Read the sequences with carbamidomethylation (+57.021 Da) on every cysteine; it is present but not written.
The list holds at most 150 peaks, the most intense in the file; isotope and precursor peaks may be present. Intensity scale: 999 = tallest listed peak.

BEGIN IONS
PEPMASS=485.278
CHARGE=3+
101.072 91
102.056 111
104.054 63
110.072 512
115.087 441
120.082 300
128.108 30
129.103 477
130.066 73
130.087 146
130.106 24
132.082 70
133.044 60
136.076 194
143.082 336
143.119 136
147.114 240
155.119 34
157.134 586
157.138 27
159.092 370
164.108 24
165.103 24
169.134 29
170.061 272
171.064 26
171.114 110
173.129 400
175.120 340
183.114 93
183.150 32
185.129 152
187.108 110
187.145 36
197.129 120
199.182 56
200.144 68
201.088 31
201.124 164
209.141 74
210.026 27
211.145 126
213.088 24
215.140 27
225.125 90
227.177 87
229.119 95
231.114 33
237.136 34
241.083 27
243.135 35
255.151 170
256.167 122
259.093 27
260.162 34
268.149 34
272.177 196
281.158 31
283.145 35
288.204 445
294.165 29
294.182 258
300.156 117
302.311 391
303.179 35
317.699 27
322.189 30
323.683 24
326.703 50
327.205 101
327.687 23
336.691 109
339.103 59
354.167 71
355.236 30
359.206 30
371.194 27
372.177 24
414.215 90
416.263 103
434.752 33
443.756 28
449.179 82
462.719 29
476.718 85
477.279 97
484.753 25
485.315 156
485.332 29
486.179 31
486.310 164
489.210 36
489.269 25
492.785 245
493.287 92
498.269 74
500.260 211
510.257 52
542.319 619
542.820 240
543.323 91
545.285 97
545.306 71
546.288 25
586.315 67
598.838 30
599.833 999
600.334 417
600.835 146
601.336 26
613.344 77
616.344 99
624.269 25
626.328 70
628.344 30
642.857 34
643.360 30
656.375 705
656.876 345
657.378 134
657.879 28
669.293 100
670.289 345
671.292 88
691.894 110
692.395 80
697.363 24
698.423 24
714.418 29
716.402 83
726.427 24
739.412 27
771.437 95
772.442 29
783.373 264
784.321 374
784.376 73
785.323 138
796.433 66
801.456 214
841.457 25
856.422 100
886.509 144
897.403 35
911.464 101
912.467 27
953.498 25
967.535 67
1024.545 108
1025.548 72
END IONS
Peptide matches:
  AALDVGRGPTVELR, 0.99
Intensity explained: 35% | Cleavages seen: 9 of 13 | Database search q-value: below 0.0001 | Protein match: DNA polymerase subunit gamma-2 (POLG2, Q0VC30) | Organism: Bos taurus | Order not fixed by the main ion series: G6-R7, P9-E12
Peak identities:
m/z 175.12: y1
m/z 288.20: y2
m/z 714.42: y6
m/z 771.44: y7
m/z 492.79: y9(2+)
m/z 542.32: y10(2+)
m/z 599.83: y11(2+)
m/z 656.38: y12(2+)
m/z 691.89: y13(2+)
m/z 143.08: b2
m/z 256.17: b3
m/z 371.19: b4
m/z 967.54: y9-NH3
m/z 115.09: a2
m/z 300.16: int(ALD)
m/z 102.06: imm. E
m/z 493.29: y9(2+) M+1
m/z 542.82: y10(2+) M+1
m/z 543.32: y10(2+) M+2
m/z 600.33: y11(2+) M+1
m/z 600.84: y11(2+) M+2
m/z 601.34: y11(2+) M+3
m/z 656.88: y12(2+) M+1
m/z 657.38: y12(2+) M+2
m/z 657.88: y12(2+) M+3
m/z 692.40: y13(2+) M+1
m/z 772.44: y7 M+1

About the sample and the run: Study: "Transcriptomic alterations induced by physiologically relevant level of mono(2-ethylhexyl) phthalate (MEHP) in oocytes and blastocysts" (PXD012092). Organism: Bos taurus. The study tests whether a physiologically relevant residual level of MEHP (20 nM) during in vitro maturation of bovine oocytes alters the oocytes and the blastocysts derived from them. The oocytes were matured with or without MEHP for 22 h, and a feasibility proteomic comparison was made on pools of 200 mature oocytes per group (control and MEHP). Conditions of this sample: material: in vitro matured oocytes (pool of 200). Proteolysis: trypsin. The experiment used Q Exactive as its mass spectrometer.